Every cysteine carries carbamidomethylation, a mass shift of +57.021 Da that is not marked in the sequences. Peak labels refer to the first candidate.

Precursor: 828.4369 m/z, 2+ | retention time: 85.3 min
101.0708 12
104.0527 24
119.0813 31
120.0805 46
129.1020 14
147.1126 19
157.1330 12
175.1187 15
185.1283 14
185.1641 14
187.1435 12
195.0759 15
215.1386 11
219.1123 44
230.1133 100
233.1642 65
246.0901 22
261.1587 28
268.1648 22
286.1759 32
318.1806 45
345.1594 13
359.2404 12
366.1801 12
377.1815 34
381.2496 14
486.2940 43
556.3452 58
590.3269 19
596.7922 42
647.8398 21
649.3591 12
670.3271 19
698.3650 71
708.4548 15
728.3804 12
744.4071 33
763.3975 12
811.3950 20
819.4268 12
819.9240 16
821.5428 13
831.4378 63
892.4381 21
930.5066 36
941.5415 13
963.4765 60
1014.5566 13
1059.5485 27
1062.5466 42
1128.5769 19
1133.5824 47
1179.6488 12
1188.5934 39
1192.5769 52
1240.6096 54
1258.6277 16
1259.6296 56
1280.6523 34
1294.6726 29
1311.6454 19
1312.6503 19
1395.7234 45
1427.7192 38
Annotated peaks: 175.1187 -> y1; 359.2404 -> y3; 708.4548 -> y6; 821.5428 -> y7; 1179.6488 -> y11; 590.3269 -> y11(2+); 1294.6726 -> y12; 647.8398 -> y12(2+); 1395.7234 -> y13; 698.3650 -> y13(2+); 261.1587 -> b2; 233.1642 -> a2; 819.9240 -> prec-NH3(2+); 366.1801 -> internal DIH; 120.0805 -> imm F
Candidate: FITN[Deamidated]GDADIHLVLAR - low; or FITN[Deamidated]GDADLHLVLAR - low

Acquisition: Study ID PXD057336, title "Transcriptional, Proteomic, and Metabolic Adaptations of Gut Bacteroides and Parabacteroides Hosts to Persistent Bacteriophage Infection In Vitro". Proteolysis was carried out with trypsin. How were the spectra acquired? On Orbitrap Exploris 480, using HCD.